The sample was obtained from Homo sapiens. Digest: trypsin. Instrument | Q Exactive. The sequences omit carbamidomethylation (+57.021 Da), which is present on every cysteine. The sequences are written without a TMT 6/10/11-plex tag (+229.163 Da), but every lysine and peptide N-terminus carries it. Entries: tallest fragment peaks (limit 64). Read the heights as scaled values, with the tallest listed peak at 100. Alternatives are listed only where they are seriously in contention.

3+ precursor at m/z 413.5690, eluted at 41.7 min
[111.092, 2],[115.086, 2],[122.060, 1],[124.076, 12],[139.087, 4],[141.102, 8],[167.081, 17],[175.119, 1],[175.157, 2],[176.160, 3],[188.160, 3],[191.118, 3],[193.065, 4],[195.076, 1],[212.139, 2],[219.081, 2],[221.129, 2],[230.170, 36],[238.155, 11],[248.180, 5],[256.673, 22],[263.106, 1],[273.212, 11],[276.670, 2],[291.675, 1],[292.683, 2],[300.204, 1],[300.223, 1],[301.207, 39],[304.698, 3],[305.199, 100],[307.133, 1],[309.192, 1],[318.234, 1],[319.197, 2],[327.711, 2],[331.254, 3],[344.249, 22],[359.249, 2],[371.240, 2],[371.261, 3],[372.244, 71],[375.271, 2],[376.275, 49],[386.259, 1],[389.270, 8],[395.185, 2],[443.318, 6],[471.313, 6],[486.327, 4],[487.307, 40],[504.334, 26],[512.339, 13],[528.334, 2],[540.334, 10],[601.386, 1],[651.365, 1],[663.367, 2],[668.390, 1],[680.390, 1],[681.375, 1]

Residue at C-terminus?
The residue is lysine (K).

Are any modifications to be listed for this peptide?
Yes. To be listed: phosphorylation on S4.

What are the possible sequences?
AAVS(ph)PQK
Match confidence: 0.99

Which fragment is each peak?
230.170,intact tag
273.212,a1+
292.683,y3-NH3++
301.207,b1+
344.249,a2+
359.249,y1-NH3+
372.244,b2+
376.275,y1+
443.318,a3+
471.313,b3+
486.327,y2-H2O+
487.307,y2-NH3+
504.334,y2+
540.334,b4-H3PO4+
601.386,y3+